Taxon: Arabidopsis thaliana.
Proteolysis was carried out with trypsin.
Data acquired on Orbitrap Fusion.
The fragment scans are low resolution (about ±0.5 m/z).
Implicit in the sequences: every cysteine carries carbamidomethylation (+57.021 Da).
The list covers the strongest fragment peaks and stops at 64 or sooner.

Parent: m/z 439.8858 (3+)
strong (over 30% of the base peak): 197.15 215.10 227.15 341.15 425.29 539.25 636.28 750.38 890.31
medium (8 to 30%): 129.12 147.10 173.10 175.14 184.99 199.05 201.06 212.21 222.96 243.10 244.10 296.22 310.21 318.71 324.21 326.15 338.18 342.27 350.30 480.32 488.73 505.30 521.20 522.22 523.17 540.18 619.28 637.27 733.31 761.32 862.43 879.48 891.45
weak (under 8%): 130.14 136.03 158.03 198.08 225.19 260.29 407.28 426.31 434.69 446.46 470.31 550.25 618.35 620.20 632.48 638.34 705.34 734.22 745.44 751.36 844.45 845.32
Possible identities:
#1 EIVPENPNSYR [confident, 99%]
Molecular formula: C57H88N16O20 | Intensity explained: 53% | Bond coverage: 9 of 10 | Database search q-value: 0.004 | Precursor neutral mass: 1316.636 Da
Fragment matches:
175.14,y1 +R
338.18,y2 +Y
425.29,y3 +S
539.25,y4 +N
636.28,y5 +P
318.71,y5^2+
750.38,y6 +N
879.48,y7 +E
488.73,y8^2+ +P
243.10,b2 +EI
158.03,y1-NH3
407.28,y3-H2O
522.22,y4-NH3
618.35,y5-H2O
619.28,y5-NH3
733.31,y6-NH3
862.43,y7-NH3
225.19,b2-H2O
324.21,b3-H2O
550.25,b5-H2O
215.10,a2
136.03,imm Y
426.31,y3 13C
523.17,y4-NH3 13C
540.18,y4 13C
620.20,y5-NH3 13C
637.27,y5 13C
734.22,y6-NH3 13C
751.36,y6 13C